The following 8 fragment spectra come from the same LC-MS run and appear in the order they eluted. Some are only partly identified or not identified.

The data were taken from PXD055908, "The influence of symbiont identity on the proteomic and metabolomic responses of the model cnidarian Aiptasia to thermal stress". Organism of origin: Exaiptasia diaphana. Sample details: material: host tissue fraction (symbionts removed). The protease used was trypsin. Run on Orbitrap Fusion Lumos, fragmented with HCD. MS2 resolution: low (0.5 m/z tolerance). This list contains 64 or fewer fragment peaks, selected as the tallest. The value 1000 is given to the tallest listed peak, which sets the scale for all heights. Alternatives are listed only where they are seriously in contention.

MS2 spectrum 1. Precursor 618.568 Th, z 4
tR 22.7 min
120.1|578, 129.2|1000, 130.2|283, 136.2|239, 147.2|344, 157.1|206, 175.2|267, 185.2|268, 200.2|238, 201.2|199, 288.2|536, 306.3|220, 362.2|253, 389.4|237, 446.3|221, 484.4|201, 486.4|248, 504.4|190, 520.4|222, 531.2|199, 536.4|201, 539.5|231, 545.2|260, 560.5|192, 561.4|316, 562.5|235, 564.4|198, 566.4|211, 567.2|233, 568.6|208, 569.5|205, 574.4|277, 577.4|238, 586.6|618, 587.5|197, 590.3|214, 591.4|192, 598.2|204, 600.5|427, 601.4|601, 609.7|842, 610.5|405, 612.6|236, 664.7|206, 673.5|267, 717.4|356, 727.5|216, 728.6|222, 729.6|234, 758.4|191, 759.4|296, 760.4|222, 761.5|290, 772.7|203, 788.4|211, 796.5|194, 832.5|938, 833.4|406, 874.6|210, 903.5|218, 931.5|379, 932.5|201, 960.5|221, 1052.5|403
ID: unknown
Measured neutral mass: 2470.243 Da

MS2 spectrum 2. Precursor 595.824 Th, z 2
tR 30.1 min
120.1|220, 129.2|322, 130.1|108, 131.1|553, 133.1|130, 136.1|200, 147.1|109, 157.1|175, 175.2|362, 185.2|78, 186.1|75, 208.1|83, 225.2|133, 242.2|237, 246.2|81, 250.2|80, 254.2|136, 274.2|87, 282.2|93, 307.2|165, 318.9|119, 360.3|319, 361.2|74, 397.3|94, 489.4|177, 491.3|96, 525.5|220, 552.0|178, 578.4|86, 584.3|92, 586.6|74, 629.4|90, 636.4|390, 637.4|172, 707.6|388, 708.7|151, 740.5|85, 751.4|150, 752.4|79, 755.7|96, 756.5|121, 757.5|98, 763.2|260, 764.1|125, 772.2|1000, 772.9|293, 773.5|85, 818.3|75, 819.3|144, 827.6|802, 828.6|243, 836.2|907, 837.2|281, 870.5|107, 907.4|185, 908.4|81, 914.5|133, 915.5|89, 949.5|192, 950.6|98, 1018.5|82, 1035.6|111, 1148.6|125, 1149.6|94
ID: no confident match
Measured neutral mass: 1189.633 Da

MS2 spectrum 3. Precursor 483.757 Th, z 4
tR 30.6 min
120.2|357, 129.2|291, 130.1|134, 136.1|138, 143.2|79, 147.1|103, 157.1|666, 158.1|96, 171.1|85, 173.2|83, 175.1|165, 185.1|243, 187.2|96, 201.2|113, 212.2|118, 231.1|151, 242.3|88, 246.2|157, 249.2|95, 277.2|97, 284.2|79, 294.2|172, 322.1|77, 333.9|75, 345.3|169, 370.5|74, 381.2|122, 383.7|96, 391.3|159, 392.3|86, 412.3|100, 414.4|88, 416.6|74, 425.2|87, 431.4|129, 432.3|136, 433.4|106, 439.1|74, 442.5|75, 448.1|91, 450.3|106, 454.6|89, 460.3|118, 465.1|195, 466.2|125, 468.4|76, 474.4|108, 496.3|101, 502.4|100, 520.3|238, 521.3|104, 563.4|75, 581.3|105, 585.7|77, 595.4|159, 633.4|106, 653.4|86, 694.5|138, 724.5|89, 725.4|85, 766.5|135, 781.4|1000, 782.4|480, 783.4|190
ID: ADPKPRPKSNIFDYQR [0.80]
Measured neutral mass: 1930.999 Da
Ion assignments:
- imm. F, 120.2
- imm. Y, 136.1
- y1-H2O, 157.1
- y1, 175.1
- b2, 187.2
- b3, 284.2
- b4, 412.3
- y4-H2O, 563.4
- y4, 581.3
- y9++, 585.7

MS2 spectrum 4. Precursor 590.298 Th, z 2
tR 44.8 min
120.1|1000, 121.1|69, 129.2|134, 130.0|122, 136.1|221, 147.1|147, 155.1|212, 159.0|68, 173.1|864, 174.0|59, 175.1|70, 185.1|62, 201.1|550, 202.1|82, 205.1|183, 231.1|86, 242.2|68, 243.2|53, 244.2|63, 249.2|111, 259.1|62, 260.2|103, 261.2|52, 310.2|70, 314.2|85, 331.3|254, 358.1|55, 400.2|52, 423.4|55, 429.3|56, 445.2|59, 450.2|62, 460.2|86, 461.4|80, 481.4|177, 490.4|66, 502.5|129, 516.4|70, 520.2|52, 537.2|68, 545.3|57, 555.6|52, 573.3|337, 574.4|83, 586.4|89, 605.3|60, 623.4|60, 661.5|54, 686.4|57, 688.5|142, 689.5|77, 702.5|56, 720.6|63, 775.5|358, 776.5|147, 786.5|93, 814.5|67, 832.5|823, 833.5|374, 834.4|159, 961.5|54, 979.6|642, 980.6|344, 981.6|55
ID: AEFGSDLEALK [0.99]
Calculated mass: 1178.5819 Da; Cleavages seen: 9 of 10; Measured neutral mass: 1178.581 Da
Ion assignments:
- imm. F, 120.1
- y1-H2O, 129.2
- y1, 147.1
- a2, 173.1
- b2, 201.1
- y2-H2O, 242.2
- y2, 260.2
- y3-NH3, 314.2
- y3, 331.3
- y4, 460.2
- y9-H2O++, 481.4
- y9++, 490.4
- y5, 573.3
- y5 isotope, 574.4
- y6, 688.5
- y6 isotope, 689.5
- b7-H2O, 702.5
- y7, 775.5
- y7 isotope, 776.5
- y8-H2O, 814.5
- y8, 832.5
- y8 isotope, 833.5
- y9-H2O, 961.5
- y9, 979.6
- y9 isotope, 980.6

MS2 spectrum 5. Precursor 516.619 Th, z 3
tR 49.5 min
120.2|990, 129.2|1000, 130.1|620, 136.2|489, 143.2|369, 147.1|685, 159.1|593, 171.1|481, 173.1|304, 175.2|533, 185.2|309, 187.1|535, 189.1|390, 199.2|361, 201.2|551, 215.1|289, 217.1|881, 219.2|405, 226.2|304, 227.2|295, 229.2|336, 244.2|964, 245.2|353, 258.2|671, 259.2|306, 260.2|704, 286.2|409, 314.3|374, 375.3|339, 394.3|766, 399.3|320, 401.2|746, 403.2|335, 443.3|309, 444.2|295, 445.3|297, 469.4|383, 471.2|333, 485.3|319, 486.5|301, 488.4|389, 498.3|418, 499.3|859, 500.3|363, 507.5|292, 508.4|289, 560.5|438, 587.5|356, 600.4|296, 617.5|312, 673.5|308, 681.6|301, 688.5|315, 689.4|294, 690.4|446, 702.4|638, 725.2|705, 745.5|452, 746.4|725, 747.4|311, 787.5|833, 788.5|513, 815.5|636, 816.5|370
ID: VSELFAIDKELQR [0.75]
Measured neutral mass: 1546.835 Da
Ion assignments:
- imm. F, 120.2
- a2, 159.1
- y1, 175.2
- b2, 187.1
- b4++, 215.1
- y9++, 560.5
- y5, 673.5
- y11++, 681.6
- y12++, 725.2

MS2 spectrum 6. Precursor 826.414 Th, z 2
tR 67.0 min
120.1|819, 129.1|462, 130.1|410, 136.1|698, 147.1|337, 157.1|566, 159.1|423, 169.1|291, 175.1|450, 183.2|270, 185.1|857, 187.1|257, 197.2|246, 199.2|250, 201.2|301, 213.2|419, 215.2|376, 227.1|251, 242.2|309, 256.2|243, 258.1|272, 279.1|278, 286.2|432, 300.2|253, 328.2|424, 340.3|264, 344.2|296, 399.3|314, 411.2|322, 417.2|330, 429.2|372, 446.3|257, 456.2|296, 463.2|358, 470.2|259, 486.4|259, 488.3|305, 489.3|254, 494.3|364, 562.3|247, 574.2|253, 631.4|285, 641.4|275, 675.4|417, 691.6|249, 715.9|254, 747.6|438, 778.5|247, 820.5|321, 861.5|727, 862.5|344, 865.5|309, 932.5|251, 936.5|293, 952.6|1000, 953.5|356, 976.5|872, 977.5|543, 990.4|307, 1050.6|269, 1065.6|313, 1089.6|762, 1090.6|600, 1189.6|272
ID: ASPDDTISSFLSNVAK [0.98]
Calculated mass: 1650.8101 Da; Cleavages seen: 10 of 15; Measured neutral mass: 1650.813 Da
Ion assignments:
- imm. F, 120.1
- y1-H2O, 129.1
- y1, 147.1
- b2, 159.1
- b3, 256.2
- y3-NH3, 300.2
- b5, 486.4
- y6, 631.4
- y12++, 641.4
- y14++, 747.6
- y7, 778.5
- y8, 865.5
- y9, 952.6
- y9 isotope, 953.5
- y10, 1065.6

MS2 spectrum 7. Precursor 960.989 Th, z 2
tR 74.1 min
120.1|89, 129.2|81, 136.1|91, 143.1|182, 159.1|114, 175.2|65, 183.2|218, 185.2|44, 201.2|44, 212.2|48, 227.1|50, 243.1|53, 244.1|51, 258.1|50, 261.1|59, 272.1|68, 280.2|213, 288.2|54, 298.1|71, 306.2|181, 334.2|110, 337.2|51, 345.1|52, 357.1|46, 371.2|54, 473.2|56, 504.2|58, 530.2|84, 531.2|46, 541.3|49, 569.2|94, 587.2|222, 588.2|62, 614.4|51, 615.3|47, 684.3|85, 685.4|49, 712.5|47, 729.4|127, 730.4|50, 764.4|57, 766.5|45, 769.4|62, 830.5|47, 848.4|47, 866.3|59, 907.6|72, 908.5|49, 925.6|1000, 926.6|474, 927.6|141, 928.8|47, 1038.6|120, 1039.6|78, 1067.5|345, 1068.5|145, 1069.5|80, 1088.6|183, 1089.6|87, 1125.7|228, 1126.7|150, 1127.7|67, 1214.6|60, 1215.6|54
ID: unassigned
Measured neutral mass: 1919.963 Da

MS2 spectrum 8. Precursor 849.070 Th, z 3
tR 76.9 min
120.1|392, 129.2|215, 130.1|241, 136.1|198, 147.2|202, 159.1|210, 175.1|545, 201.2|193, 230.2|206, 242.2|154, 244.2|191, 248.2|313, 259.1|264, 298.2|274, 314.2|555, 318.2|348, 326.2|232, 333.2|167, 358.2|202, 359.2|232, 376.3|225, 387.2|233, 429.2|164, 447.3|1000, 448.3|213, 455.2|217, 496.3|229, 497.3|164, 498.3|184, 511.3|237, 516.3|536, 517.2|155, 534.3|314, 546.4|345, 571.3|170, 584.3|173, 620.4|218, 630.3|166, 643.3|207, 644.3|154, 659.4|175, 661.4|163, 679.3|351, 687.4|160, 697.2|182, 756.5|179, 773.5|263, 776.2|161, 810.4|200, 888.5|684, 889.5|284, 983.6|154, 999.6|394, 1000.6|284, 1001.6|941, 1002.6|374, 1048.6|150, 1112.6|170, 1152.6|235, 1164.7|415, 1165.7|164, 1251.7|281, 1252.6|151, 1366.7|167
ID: no confident match
Measured neutral mass: 2544.188 Da